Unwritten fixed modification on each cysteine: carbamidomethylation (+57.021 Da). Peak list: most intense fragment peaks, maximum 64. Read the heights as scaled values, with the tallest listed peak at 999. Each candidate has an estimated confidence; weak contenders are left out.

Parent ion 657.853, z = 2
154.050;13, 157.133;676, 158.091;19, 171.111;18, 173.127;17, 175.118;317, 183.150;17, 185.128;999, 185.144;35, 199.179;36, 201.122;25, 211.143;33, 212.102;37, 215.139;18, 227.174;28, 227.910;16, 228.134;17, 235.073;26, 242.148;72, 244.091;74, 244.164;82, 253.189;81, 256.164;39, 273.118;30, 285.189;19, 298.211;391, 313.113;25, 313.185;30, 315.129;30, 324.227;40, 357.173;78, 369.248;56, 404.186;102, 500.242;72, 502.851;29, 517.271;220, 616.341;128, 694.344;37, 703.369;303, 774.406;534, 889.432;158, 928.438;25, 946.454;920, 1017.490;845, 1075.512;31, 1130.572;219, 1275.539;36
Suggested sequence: ALLAGDASVLNDR (prob. 99%)
Elemental formula: C55H95N17O20; Intensity explained: 90%; Backbone bonds with an ion: 10 of 12; Neutral mass: 1313.691 Da
Annotated peaks: 157.133 a2, 158.091 y1-NH3, 175.118 y1, 185.128 b2, 199.179 internal-LL-CO, 227.174 internal-LL, 228.134 internal-LN, 242.148 internal-LAG, 244.091 internal-AGD, 273.118 y2-NH3, 298.211 b3, 315.129 internal-AGDA, 357.173 internal-LAGD, 369.248 b4, 404.186 y3, 500.242 y4-NH3, 517.271 y4, 616.341 y5, 703.369 y6, 774.406 y7, 889.432 y8, 928.438 y9-H2O, 946.454 y9, 1017.490 y10, 1130.572 y11

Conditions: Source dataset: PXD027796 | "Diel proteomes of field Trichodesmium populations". Experimental condition: organism: Trichodesmium; material: colonies of mixed morphology; setting: open ocean surface, subtropical Atlantic; extract: SDS protein extract, tryptic digest. The protease used was trypsin. Acquisition instrument: Q Exactive HF.